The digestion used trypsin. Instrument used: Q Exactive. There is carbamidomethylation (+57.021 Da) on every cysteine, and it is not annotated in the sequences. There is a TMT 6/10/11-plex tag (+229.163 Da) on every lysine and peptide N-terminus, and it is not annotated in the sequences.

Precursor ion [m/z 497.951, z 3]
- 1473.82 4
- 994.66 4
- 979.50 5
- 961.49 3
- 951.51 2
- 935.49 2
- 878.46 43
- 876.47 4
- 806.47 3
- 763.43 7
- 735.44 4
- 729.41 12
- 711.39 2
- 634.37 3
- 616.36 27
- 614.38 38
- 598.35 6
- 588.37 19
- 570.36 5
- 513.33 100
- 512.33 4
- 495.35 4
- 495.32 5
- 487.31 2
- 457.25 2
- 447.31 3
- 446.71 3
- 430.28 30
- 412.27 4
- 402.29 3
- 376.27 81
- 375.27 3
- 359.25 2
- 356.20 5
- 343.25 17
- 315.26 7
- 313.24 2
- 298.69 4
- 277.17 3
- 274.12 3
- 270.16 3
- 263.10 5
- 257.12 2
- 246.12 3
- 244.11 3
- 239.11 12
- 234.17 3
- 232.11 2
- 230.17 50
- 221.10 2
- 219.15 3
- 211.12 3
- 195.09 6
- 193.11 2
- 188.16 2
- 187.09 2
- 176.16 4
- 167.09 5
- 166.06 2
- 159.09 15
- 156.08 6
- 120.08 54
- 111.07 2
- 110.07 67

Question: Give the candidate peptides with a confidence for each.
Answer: LSWFDTHK
Certainty: 0.99

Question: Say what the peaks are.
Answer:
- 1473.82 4 none
- 994.66 4 none
- 979.50 5 b6
- 961.49 3 b6-H2O
- 951.51 2 a6
- 935.49 2 none
- 878.46 43 b5
- 876.47 4 y5
- 806.47 3 none
- 763.43 7 b4
- 735.44 4 a4
- 729.41 12 y4
- 711.39 2 y4-H2O
- 634.37 3 none
- 616.36 27 b3
- 614.38 38 y3
- 598.35 6 b3-H2O
- 588.37 19 a3
- 570.36 5 none
- 513.33 100 y2
- 512.33 4 none
- 495.35 4 none
- 495.32 5 y2-H2O
- 487.31 2 none
- 457.25 2 none
- 447.31 3 none
- 446.71 3 none
- 430.28 30 b2
- 412.27 4 b2-H2O
- 402.29 3 a2
- 376.27 81 y1
- 375.27 3 none
- 359.25 2 y1-NH3
- 356.20 5 y4-H2O^2
- 343.25 17 b1
- 315.26 7 a1
- 313.24 2 none
- 298.69 4 y3-H2O^2
- 277.17 3 none
- 274.12 3 SW internal
- 270.16 3 none
- 263.10 5 FD internal
- 257.12 2 none
- 246.12 3 SW-CO internal
- 244.11 3 none
- 239.11 12 TH internal
- 234.17 3 none
- 232.11 2 none
- 230.17 50 cleaved tag
- 221.10 2 TH-H2O internal
- 219.15 3 none
- 211.12 3 TH-CO internal
- 195.09 6 none
- 193.11 2 none
- 188.16 2 none
- 187.09 2 none
- 176.16 4 none
- 167.09 5 none
- 166.06 2 none
- 159.09 15 imm. W
- 156.08 6 none
- 120.08 54 imm. F
- 111.07 2 imm. H 13C
- 110.07 67 imm. H

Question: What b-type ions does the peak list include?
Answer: b1, b2, b3, b4, b5 and b6.

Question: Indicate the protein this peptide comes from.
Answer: Importin N-terminal domain-containing protein (NEMVEDRAFT_v1g30364, A7RIM5), residues 110 to 117.